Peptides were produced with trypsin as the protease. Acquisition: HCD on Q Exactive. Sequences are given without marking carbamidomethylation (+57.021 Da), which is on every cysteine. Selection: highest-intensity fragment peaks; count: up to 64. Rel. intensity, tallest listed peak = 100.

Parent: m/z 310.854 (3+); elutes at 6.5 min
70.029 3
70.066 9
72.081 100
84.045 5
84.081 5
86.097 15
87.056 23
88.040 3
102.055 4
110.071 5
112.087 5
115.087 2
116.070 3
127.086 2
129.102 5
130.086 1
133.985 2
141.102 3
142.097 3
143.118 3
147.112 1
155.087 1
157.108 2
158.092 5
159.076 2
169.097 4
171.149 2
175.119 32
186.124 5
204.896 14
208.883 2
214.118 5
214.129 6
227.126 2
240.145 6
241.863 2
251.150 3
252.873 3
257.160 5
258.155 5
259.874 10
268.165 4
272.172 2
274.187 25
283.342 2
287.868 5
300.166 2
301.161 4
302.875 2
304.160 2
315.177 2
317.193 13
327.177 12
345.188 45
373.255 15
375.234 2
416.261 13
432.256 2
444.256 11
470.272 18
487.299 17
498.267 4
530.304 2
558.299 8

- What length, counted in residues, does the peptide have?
  A total of 8 residues.

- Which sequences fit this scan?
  {"RTSVNVVR": "confident, 99%"}

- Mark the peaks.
  72.08: immonium V; 87.06: immonium N; 112.09: immonium R-NH3; 157.11: y(1)-H2O; 158.09: y(1)-NH3; 175.12: y(1); 214.12: b(4)-NH3^2; 240.15: b(2)-H2O; 257.16: y(2)-NH3; 258.16: b(2); 274.19: y(2); 317.19: a(3); 327.18: b(3)-H2O; 345.19: b(3); 373.26: y(3); 416.26: a(4); 444.26: b(4); 470.27: y(4)-NH3; 487.30: y(4); 530.30: a(5); 558.30: b(5)

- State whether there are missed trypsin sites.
  1 (after R1).

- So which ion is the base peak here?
  The ion immonium V accounts for m/z 72.081: the immonium ion of valine.

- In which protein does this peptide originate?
  Carbamoyl-phosphate synthase [ammonia], mitochondrial (Cps1, Q8C196), residues 682 to 689.

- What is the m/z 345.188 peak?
  m/z 345.188: b(3), the first 3 residues (RTS), charge 1+.